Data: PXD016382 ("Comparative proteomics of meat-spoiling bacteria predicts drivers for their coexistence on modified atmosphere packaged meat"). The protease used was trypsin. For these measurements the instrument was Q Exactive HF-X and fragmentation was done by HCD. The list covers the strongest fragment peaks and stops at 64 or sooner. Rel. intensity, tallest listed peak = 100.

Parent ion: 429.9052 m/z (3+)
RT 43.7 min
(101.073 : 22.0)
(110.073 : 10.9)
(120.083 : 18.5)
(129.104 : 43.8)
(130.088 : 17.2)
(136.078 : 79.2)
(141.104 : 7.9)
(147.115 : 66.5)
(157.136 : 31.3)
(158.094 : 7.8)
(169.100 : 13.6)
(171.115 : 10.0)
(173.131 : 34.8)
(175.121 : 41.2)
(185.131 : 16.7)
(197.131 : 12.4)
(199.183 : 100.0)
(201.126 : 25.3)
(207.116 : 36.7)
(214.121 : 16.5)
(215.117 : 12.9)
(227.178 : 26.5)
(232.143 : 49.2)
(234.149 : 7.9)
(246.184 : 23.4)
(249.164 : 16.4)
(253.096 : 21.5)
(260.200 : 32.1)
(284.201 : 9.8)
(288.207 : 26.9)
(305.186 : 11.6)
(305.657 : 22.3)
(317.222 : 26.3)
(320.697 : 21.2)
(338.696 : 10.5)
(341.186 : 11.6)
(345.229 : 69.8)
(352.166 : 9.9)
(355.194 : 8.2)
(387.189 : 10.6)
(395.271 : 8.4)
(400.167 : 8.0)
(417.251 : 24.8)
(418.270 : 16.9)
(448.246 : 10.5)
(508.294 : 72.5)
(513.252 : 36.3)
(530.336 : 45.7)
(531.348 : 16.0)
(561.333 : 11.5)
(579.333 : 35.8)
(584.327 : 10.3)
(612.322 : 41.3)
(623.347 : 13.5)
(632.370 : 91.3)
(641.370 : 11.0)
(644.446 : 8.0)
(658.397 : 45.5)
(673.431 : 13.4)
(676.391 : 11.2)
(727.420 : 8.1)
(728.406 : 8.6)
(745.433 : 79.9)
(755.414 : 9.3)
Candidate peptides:
1) LFHDVPAYIGR, almost certain, 99%
Modified residues: none | Calculated monoisotopic mass: 1286.6772 Da | Intensity explained: 32% | Cleavages seen: 7 of 10 | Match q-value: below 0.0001 | Order not shown by the fragments: L1-D4
Peaks accounted for: 110.07: immonium H; 120.08: immonium F; 136.08: immonium Y; 158.09: y1-NH3; 175.12: y1; 215.12: y2-NH3; 232.14: y2; 338.70: y6^2; 345.23: y3; 352.17: int(HDV); 355.19: b6^2; 400.17: int(FHD); 508.29: y4; 513.25: b4; 579.33: y5; 584.33: a5; 612.32: b5; 676.39: y6